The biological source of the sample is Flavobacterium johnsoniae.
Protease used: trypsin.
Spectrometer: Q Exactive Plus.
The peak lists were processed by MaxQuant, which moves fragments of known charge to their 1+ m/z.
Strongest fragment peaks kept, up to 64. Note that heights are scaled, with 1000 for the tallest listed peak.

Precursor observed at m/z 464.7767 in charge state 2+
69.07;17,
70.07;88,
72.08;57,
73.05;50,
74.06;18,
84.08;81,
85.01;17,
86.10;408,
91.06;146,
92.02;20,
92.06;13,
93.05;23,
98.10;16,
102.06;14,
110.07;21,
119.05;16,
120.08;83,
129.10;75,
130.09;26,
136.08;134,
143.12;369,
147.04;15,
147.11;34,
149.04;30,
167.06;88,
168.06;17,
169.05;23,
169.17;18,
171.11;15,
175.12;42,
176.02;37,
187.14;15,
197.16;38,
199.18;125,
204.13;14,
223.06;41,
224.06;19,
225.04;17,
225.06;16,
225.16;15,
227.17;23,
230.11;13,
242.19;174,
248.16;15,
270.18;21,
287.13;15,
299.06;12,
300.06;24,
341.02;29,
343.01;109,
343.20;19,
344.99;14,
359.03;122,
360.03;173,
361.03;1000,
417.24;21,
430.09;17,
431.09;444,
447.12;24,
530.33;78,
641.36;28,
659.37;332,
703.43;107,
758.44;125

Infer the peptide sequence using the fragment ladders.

The precursor sits at m/z 464.7767 with charge 2+, so the neutral mass is 927.539 Da.

y series from the C-terminal end, starting value H2O + H+ (19.018):
y1 175.12: +156.10 = R
y3 417.24: +242.12 = a gap consistent with E + L/I, or K + N, or N + Q
y4 530.33: +113.09 = L/I
y5 659.37: +129.04 = E
y6 758.44: +99.07 = V
Between the last y ion and the whole peptide (MH+): 170.11 = L/I with the terminal +57.02

b ladder, starting at 1.007 for a proton, read from the N-terminus:
b1 171.11: +170.10 = L/I with the terminal +57.02
b2 270.18: +99.07 = V

The steps fix (cam)-LVEL{242.12}R, where a mass stands for residues that they leave open. Any L could be I.

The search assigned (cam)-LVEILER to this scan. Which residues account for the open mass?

LE weighs 242.127, for the gap of 242.12.
Its calculated mass is 927.539 Da, and the precursor gives 927.539.

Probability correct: 0.90
Ions assigned:
mz,ion
86.10,Imm-L/I
143.12,a1
659.37,y5
242.19,a2
758.44,y6
530.33,y4
72.08,Imm-V
175.12,y1
641.36,y5-H2O
270.18,b2
417.24,y3
171.11,b1
287.13,y2-NH3
102.06,Imm-E